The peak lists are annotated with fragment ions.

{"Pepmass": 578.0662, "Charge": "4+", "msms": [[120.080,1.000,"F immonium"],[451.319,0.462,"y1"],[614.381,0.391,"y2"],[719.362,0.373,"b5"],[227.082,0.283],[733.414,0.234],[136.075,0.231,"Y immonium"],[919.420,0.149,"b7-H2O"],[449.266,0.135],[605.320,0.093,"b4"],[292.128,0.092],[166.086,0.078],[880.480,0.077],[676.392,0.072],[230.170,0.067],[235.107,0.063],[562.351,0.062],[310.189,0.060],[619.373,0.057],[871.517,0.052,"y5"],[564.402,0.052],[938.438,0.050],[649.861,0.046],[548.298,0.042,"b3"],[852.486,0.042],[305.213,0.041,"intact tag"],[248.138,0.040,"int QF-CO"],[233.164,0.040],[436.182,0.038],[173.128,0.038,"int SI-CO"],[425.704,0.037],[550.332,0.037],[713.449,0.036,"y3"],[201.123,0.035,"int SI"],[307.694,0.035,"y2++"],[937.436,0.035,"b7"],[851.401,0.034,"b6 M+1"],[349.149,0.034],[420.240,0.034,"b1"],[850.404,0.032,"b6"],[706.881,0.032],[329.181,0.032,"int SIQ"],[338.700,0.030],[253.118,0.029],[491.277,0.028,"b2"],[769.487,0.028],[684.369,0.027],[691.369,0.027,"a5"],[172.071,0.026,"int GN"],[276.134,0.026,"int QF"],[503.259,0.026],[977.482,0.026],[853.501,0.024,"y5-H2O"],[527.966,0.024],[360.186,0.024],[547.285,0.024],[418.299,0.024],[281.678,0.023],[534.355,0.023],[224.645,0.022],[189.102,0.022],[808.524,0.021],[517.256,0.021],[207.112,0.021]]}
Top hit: [+304.2071]-DAGGNMSIQFLGTVYK[+304.2071]
Match confidence: confident, 99%
Next best: none close
Calculated mass: 2308.2382 Da
Explained intensity: 61%
From protein: Propionyl-CoA carboxylase alpha chain, mitochondrial (Pcca, P14882)
Residues: 629-644
Protein's organism: Rattus norvegicus
Observed mass: 2308.236 Da
Order not shown by the fragments: I8-L11, G12-T13

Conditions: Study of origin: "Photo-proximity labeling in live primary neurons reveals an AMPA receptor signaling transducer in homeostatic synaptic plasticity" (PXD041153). The sample originates from Rattus norvegicus. Sample conditions: material: primary neurons. Peptides were generated by digestion with trypsin. Which instrument? Orbitrap Exploris 480. Fragment m/z values are singly charged equivalents where a charge could be assigned, and as recorded otherwise.